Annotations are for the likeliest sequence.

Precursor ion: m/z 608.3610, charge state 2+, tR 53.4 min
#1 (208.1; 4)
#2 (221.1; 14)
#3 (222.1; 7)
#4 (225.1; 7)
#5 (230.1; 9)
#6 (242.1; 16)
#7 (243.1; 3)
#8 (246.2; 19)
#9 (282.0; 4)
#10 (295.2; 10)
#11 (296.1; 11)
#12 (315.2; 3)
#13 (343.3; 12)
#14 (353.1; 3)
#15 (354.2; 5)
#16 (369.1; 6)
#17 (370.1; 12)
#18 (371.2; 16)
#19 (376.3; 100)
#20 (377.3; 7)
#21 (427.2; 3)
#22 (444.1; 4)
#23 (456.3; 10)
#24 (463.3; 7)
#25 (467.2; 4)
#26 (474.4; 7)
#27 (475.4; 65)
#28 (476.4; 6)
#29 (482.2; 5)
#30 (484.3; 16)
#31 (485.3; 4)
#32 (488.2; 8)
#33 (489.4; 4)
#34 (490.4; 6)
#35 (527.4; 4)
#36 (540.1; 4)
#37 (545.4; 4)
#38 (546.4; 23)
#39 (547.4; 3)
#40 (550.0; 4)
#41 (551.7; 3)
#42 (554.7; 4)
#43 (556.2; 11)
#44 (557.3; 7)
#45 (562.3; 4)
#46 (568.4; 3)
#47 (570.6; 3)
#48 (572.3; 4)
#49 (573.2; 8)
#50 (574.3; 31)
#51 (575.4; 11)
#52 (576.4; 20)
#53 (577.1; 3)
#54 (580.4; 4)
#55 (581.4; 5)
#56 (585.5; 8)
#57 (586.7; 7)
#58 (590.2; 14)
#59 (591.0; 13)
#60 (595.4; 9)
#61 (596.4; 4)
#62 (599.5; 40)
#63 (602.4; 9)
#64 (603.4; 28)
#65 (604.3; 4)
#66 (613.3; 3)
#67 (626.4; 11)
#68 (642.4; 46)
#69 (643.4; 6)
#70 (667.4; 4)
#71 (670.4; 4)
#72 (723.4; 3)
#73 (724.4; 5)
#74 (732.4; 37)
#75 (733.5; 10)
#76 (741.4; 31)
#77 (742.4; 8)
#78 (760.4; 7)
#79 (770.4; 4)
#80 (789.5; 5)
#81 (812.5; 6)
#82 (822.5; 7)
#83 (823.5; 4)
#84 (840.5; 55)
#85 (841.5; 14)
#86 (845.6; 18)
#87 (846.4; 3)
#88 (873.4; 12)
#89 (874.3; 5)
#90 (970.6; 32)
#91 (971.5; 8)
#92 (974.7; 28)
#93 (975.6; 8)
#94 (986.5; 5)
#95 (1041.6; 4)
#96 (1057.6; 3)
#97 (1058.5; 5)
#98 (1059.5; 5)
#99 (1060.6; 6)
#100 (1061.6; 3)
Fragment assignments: 376.3: y1+, 475.4: y2+, 546.4: y3+, 603.4: y4+, 732.4: y5+, 845.6: y6+, 974.7: y7+, 242.1: b2+, 371.2: b3+, 484.3: b4+, 613.3: b5+, 670.4: b6+, 741.4: b7+, 840.5: b8+, 225.1: b2-NH3+, 353.1: b3-H2O+, 354.2: b3-NH3+, 467.2: b4-NH3+, 595.4: b5-H2O+, 723.4: b7-H2O+, 724.4: b7-NH3+, 822.5: b8-H2O+, 343.3: a3+, 456.3: a4+, 812.5: a8+, 599.5: precursor-H2O++, 377.3: y1+ isotope, 476.4: y2+ isotope, 485.3: b4+ isotope, 547.4: y3+ isotope, 604.3: y4+ isotope, 733.5: y5+ isotope, 742.4: b7+ isotope, 841.5: b8+ isotope, 846.4: y6+ isotope, 975.6: y7+ isotope
Ranked matches:
- LQELEGAVK[+229.1629] (high)
Mods: a TMT 6/10/11-plex tag on K9 | Theoretical neutral mass: 1214.7073 Da | Intensity explained: 55% | Protein: Myosin-10 (MYH10, P35580) | Organism: Homo sapiens | Order not shown by the fragments: L1-Q2

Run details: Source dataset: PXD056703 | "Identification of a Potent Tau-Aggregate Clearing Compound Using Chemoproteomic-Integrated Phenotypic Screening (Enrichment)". Origin (species): Homo sapiens. Sample conditions: strain: SH-SY5Y; material: cell lysate; extract: streptavidin enrichment of probe-labelled proteins. The protease used was trypsin. Instrument = Orbitrap Fusion Lumos; fragmentation = CID. Low-resolution MS/MS; allow 0.5 m/z on fragment masses.